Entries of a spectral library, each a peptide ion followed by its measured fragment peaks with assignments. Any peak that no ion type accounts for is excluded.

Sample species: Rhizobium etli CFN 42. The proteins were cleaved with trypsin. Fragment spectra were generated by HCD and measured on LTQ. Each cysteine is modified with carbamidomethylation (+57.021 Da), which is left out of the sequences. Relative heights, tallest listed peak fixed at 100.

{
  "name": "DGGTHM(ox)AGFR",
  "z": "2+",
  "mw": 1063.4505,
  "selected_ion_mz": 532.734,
  "data": [[110.07, 100, "Imm-H"], [500.74, 87, "precursor-CH4SO 2+"], [175.12, 37, "y1"], [443.22, 16, "y9-CH4SO 2+"], [367.68, 16, "y6 2+"], [450.25, 14, "y4"], [335.68, 13, "y6-CH4SO 2+"], [475.22, 12, "y9 2+"], [597.28, 11, "y5"], [670.34, 11, "y6-CH4SO"], [734.35, 8, "y6"]]
}
Chance of being right: 99%

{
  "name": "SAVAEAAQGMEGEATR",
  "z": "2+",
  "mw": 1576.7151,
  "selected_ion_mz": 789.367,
  "data": [[1049.47, 100, "y10"], [850.38, 96, "y8"], [1120.51, 89, "y11"], [978.44, 81, "y9"], [175.12, 63, "y1"], [1320.59, 52, "y13"], [258.15, 52, "b3"], [1249.55, 37, "y12"], [347.21, 28, "y3"], [662.32, 27, "y6"], [272.13, 27, "int(AEA)"], [159.08, 22, "b2"], [533.27, 14, "y5"], [329.18, 13, "b4"], [359.16, 12, "int(GEAT)"]]
}
Chance of being right: 99%

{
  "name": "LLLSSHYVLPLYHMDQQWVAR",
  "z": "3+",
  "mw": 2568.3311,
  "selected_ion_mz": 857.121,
  "data": [[1033.49, 100, "y8"], [902.45, 64, "y7"], [227.18, 61, "b2"], [1026.60, 59, "b9"], [1170.55, 58, "y9"], [585.78, 54, "y9 2+"], [110.07, 54, "Imm-H"], [199.18, 52, "a2"], [772.38, 48, "y12 2+"], [1543.76, 46, "y12"], [913.52, 39, "b8"], [829.42, 39, "y13 2+ M+1"], [787.43, 38, "y6"], [175.12, 33, "y1"], [960.49, 32, "y15 2+ M+1"], [1172.59, 31, "y19 2+ M+1"], [136.08, 31, "Imm-Y"], [1028.51, 31, "y16 2+"], [1116.05, 29, "y18 2+ M+1"], [1400.81, 26, "b12 M+1"], [1399.80, 24, "b12"], [959.99, 23, "y15 2+"], [828.92, 22, "y13 2+"], [1333.62, 21, "y10"], [781.73, 20, "y19 3+"], [1115.55, 19, "y18 2+"], [814.45, 18, "b7"], [1236.74, 18, "b11"], [667.31, 17, "y10 2+"], [878.46, 16, "y14 2+"], [1172.10, 15, "y19 2+"]]
}
Chance of being right: 99%